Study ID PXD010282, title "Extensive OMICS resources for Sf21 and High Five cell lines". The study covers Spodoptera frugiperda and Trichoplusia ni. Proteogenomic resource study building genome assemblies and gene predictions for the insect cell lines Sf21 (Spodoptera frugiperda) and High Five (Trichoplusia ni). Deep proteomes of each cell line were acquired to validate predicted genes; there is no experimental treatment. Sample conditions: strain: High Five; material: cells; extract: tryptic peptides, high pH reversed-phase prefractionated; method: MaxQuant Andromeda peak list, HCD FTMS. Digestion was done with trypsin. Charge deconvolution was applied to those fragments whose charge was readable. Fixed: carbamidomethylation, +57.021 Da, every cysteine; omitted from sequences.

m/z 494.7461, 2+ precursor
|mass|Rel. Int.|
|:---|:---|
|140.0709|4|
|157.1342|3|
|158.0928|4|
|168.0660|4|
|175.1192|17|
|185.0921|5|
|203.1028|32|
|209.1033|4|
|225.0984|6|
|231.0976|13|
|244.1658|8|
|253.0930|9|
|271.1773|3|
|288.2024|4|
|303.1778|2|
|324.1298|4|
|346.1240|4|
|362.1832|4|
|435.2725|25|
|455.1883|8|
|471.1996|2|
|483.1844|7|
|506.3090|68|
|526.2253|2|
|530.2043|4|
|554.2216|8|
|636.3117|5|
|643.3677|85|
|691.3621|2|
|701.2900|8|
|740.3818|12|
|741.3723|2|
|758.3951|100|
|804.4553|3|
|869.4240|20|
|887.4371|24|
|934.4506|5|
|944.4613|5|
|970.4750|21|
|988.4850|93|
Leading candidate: TEDHAFIR (99%)
Modifications: none | Molecular formula: C43H65N13O14 | Bond coverage: 7 of 7 | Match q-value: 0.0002 | Source protein: Pre-mRNA-processing factor 39 isoform X1 (LOC113504863, A0A7E5WSK8) | Position in protein: 493-500 | Taxon: Trichoplusia ni | Precursor neutral mass: 987.478 Da | Stretches of unproven order: none
Assigned peaks: 158.0928 -> y1-NH3; 175.1192 -> y1; 203.1028 -> a2; 209.1033 -> int(HA); 225.0984 -> int(DH-CO); 231.0976 -> b2; 253.0930 -> int(DH); 271.1773 -> y2-NH3; 288.2024 -> y2; 324.1298 -> int(DHA); 346.1240 -> b3; 435.2725 -> y3; 455.1883 -> a4; 471.1996 -> int(DHAF); 483.1844 -> b4; 506.3090 -> y4; 526.2253 -> a5; 554.2216 -> b5; 643.3677 -> y5; 701.2900 -> b6; 740.3818 -> y6-H2O; 741.3723 -> y6-NH3; 758.3951 -> y6; 869.4240 -> y7-H2O; 887.4371 -> y7; 988.4850 -> precursor